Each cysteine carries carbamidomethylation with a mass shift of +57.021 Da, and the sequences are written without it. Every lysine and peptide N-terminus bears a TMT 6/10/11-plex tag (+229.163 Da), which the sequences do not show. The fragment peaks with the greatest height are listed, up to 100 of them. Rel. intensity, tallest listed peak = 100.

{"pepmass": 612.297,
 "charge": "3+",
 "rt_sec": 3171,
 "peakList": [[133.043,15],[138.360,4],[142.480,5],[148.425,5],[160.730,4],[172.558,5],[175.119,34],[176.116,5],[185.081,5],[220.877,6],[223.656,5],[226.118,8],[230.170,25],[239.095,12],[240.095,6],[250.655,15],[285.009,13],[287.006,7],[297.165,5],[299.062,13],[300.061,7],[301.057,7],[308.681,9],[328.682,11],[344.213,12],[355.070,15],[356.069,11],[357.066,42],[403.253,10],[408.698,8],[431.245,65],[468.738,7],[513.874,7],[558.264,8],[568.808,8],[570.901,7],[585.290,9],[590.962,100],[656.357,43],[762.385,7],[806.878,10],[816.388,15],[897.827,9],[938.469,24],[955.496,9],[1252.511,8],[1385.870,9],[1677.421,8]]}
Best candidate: NSPQCPESM(ox)EVRR
Posterior probability: 90%
Modifications: oxidation on M9
Elemental formula: C70[13C]4H124N23[15N]O26S2
Calculated monoisotopic mass: 1833.8665 Da
Cleavages seen: 5 of 12
Species: Homo sapiens
Identified fragments:
- y1 +R, 175.119
- b1 +N, 344.213
- b2 +S, 431.245
- b4 +PQ, 656.357
- b5 +C, 816.388
- y8-CH4SO, 955.496
- a2, 403.253
- parent-CH4SO+++, 590.962
- C(cam) immonium, 133.043
- tag ion, 230.170

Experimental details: Species sampled: Homo sapiens. Conditions of this sample: material: lung tissue; clinical group: never-smoker lung adenocarcinoma without EGFR or ALK alteration; extract: tryptic peptides, high-pH reversed-phase fraction, global proteome; fraction: 12. The protease here was trypsin. Fragmentation was carried out by HCD, with Q Exactive as the instrument.